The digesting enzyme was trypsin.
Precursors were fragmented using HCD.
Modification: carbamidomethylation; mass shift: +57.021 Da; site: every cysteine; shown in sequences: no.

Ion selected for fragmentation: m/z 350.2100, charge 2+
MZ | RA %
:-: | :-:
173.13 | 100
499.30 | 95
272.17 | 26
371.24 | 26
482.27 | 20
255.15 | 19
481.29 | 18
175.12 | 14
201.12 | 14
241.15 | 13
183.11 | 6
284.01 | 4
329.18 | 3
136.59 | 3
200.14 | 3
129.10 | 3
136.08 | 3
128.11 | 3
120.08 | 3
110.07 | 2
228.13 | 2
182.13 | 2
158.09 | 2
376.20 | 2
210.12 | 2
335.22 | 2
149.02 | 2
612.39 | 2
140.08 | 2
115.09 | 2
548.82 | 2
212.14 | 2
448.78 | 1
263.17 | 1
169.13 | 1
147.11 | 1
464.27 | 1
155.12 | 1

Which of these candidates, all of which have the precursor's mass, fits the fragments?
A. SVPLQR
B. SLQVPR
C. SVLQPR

Answer: B
Totals of matched b and y ions: 2 for A, 7 for B and 3 for C.

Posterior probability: 90%
Explained peaks:
y1	175.12
y2	272.17
y3	371.24
y4	499.30
y5	612.39
b2	201.12
b3	329.18
y1-NH3	158.09
y2-NH3	255.15
y4-H2O	481.29
y4-NH3	482.27
b2-H2O	183.11
a2	173.13
int(QV-CO)	200.14
int(QV)	228.13